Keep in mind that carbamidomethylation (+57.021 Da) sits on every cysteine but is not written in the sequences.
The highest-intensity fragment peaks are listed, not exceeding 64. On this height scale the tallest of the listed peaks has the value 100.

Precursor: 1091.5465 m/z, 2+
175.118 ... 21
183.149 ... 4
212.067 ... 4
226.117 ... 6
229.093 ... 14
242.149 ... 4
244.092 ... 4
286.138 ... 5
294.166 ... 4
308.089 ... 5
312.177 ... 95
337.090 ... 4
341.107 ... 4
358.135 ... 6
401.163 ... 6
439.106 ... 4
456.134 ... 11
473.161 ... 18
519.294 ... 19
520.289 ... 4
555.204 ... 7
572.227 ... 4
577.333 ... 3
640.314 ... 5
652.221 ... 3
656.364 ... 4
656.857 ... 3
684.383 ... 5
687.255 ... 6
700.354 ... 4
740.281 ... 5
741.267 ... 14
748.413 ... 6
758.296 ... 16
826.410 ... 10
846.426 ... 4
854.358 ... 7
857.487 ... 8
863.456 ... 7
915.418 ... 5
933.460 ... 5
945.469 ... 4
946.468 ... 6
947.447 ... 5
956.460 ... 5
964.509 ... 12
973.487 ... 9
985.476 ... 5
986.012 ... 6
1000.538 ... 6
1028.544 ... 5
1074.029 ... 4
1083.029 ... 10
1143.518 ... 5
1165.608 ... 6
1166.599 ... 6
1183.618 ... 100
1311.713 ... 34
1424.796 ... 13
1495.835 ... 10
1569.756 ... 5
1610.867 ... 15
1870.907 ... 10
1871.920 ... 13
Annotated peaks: 175.12 y1 | 312.18 y2 | 640.31 y5 | 826.41 y7 | 973.49 y8 | 1183.62 y10 | 1311.71 y11 | 656.36 y11²⁺ | 1424.80 y12 | 1495.84 y13 | 748.41 y13²⁺ | 1610.87 y14 | 229.09 b2 | 358.14 b3 | 473.16 b4 | 572.23 b5 | 687.26 b6 | 758.30 b7 | 1870.91 b17 | 294.17 y2-H2O | 956.46 y8-NH3 | 1165.61 y10-H2O | 1166.60 y10-NH3 | 212.07 b2-NH3 | 341.11 b3-NH3 | 456.13 b4-NH3 | 555.20 b5-NH3 | 740.28 b7-H2O | 741.27 b7-NH3 | 854.36 b8-NH3 | 1083.03 precursor-NH3²⁺ | 244.09 int NE | 286.14 int VDA | 401.16 int DVDA | 1871.92 b17 iso1
Best hit: NNEDVDAIKPLFSVNVDHR
Confidence: 0.99
Close rivals: none close
Mods: none
Chemical formula: C94H148N28O32
Mass error: -1.4 ppm
Matched intensity: 76%
Backbone bonds with an ion: 13 of 18
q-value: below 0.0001
Organism: Danio rerio
Residues whose order the peaks leave open: P10-L11, S13-V14, N15-D17

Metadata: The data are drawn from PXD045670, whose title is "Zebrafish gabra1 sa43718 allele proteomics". The sample derives from Danio rerio. TCA precipitation, PreOmics iST tryptic digestion, C18 nanoLC (180 min gradient), Q Exactive Plus DDA top10 positive mode, label-free spectral counts. Proteolysis was carried out with trypsin.